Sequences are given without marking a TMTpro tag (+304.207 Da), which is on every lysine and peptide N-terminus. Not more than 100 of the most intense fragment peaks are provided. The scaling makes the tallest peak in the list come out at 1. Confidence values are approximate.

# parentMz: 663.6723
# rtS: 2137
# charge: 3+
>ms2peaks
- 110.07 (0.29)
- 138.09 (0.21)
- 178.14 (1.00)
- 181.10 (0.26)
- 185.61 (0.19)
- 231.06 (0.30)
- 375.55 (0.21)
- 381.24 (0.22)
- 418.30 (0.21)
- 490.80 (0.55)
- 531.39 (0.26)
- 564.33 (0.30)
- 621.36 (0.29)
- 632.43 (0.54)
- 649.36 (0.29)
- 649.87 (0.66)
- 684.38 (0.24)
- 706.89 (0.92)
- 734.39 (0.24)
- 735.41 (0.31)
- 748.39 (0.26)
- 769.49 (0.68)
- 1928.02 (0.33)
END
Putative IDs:
1) IITHPNFNGNTLDND | 99%
Mods: only the fixed ones; Theoretical neutral mass: 1987.9924 Da; Bond coverage: 9 of 14; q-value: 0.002; Source protein: Trypsin (P00761); Protein positions: 78-92; Order not shown by the fragments: P5-N6, T11-D15
Peak identities: 110.07 [imm. H]; 231.06 [y2-NH3]; 418.30 [b1]; 490.80 [b6 2+]; 531.39 [b2]; 564.33 [b7 2+]; 621.36 [b8 2+]; 632.43 [b3]; 649.87 [b9 2+]; 706.89 [b10 2+]; 748.39 [b11-H2O 2+]; 769.49 [b4]

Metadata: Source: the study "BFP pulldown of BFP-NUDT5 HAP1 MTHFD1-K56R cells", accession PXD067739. The analysed material came from Homo sapiens. Recorded for this sample: strain: HAP1; material: cells; genotype: MTHFD1 K56R; extract: BFP pulldown. Digestion was done with trypsin. The fragmentation method was HCD, and the measurements were made on Orbitrap Fusion Lumos.